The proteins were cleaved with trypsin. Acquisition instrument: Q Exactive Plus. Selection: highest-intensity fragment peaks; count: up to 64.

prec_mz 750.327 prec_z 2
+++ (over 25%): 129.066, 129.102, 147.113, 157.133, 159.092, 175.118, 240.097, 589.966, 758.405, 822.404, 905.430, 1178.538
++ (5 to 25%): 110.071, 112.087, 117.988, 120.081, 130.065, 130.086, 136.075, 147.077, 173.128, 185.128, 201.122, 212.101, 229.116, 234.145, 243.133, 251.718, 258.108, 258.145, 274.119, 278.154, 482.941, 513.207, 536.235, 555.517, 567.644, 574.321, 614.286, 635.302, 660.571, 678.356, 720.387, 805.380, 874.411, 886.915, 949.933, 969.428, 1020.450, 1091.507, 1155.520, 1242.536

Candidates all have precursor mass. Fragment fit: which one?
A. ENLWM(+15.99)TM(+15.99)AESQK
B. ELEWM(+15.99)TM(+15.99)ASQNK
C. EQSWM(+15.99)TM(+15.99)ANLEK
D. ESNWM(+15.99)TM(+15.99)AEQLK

It is C, EQSWM(+15.99)TM(+15.99)ANLEK. How many b and y ions does each candidate match? 1 for A, 2 for B, 7 for C and 1 for D.

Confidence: 99%
Interpreted peaks:
- y1, 147.11
- y5, 574.32
- y7, 822.40
- y8, 969.43
- y9, 1155.52
- y10, 1242.54
- b2, 258.11
- y1-H2O, 129.10
- y1-NH3, 130.09
- y2-H2O, 258.15
- y7-CH4SO, 758.41
- y7-NH3, 805.38
- b2-H2O, 240.10
- b4-H2O, 513.21
- Imm-W, 159.09